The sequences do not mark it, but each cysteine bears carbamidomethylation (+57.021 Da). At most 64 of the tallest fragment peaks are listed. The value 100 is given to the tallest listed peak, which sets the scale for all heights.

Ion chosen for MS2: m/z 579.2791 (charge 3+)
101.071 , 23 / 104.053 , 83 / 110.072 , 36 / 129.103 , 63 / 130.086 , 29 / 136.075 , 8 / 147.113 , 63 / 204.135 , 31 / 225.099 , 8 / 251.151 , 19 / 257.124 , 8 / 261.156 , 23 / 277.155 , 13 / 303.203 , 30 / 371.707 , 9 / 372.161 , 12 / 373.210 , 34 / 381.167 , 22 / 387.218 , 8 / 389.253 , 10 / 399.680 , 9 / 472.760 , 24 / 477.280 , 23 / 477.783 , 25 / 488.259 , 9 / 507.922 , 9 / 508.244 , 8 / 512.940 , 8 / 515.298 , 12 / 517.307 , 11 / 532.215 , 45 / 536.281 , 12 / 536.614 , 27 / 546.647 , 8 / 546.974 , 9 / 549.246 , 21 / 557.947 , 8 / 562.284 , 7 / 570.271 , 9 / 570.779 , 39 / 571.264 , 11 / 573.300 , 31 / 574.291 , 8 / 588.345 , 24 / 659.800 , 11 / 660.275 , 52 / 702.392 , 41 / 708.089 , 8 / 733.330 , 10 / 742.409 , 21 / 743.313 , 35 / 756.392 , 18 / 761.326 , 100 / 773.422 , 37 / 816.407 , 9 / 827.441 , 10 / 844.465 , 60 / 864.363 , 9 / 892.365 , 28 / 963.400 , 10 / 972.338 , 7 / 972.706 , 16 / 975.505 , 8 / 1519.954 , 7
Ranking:
- REMDQTMAANAQKNK (99%)
PTMs: none
Chemical formula: C68H118N24O25S2
Calculated monoisotopic mass: 1734.8141 Da
Mass error: +0.8 ppm
Backbone bonds with an ion: 11 of 14
Precursor neutral mass: 1734.815 Da
Residues the ladder does not order: R1-D4
Peak annotations: 101.071 = imm(Q), 104.053 = imm(M), 129.103 = y1-H2O, 130.086 = y1-NH3, 147.113 = y1, 257.124 = int AAN, 261.156 = y2, 372.161 = b6-H2O++, 381.167 = b6++, 387.218 = y7++, 389.253 = y3, 488.259 = y9++, 517.307 = y4, 532.215 = b4, 588.345 = y5, 660.275 = b5, 702.392 = y6, 733.330 = a6, 743.313 = b6-H2O, 756.392 = y7-NH3, 761.326 = b6, 773.422 = y7, 827.441 = y8-NH3, 844.465 = y8, 892.365 = b7, 963.400 = b8, 975.505 = y9

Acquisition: Biological source: Homo sapiens. The sample: method: Q Exactive, LC-MS/MS. For digestion, trypsin was used. Fragmented by HCD.